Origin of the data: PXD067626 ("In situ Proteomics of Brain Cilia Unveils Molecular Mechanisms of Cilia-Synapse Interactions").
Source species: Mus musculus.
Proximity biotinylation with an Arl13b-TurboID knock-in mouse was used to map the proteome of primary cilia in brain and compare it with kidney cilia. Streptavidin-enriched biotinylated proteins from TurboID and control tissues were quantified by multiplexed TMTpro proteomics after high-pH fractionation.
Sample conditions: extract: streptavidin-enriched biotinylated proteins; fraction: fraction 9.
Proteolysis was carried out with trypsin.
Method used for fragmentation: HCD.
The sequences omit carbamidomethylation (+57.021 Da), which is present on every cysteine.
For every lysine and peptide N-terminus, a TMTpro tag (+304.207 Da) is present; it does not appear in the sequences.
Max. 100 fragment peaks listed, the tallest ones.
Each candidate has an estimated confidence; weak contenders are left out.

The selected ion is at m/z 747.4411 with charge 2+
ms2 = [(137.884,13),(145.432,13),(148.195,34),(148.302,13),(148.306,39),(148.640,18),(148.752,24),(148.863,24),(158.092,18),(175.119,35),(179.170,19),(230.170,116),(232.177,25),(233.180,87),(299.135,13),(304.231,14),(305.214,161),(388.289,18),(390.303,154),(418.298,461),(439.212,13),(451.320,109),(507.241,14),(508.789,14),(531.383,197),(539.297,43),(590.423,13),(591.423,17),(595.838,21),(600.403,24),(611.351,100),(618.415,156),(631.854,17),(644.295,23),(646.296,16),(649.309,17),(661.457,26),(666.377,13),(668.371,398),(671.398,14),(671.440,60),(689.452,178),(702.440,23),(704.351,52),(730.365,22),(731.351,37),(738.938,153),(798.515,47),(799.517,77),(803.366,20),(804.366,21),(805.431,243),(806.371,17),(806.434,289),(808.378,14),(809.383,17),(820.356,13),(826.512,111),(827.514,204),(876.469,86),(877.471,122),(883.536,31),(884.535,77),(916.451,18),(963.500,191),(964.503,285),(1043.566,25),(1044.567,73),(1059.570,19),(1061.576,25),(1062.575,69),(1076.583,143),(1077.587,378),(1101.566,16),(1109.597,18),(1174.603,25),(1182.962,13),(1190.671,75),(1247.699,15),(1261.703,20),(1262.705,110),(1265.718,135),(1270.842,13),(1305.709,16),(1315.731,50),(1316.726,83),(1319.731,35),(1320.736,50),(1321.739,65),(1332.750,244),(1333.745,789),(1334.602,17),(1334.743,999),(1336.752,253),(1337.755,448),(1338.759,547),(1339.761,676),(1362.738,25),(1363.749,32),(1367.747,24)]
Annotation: y1 +K = 451.32 | y2 +C = 611.35 | y3 +G = 668.37 | y4 +H = 805.43 | y5 +A = 876.47 | y6 +S = 963.50 | y7 +I = 1076.58 | b1 +I = 418.30 | b2 +I = 531.38 | b3 +S = 618.42 | b4 +A = 689.45 | b5 +H = 826.51 | b6 +G = 883.54 | b7 +C = 1043.57 | b3-H2O = 600.40 | b4-H2O = 671.44 | a1 = 390.30 | a3 = 590.42 | a4 = 661.46 | a5 = 798.52 | tag ion = 305.21
Interpretation: IISAHGCK
Estimated probability: 99%
Error: -0.3 ppm
Explained intensity: 28%
Protein match: Sodium/potassium-transporting ATPase subunit alpha-3 (Atp1a3, Q6PIC6)
Position in protein: 195-202
Order not fixed by the main ion series: none